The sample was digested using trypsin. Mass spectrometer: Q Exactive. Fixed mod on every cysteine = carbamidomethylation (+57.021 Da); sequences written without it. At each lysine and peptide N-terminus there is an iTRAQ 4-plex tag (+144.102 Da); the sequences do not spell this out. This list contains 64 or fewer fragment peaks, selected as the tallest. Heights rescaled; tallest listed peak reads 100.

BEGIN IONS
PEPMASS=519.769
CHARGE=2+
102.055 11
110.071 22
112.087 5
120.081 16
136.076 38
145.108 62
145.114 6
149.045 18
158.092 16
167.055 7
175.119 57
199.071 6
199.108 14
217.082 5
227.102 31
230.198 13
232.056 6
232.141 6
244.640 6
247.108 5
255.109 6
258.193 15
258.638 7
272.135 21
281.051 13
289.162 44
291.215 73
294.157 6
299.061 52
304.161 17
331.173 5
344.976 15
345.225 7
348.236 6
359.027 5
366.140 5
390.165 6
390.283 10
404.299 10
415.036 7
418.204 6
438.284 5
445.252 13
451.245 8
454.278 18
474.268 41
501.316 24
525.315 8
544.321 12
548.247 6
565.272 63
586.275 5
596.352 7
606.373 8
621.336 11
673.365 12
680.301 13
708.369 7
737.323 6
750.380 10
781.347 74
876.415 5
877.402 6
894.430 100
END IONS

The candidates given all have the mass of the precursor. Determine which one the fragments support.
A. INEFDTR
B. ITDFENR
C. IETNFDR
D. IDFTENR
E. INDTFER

B, which is ITDFENR.

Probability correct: 99%
Matched peaks:
175.119 y1
289.162 y2
418.204 y3
565.272 y4
680.301 y5
781.347 y6
258.193 b1
474.268 b3
621.336 b4
750.380 b5
158.092 y1-NH3
272.135 y2-NH3
548.247 y4-NH3
230.198 a1
102.055 immonium E
112.087 immonium R-NH3
120.081 immonium F
145.108 cleaved tag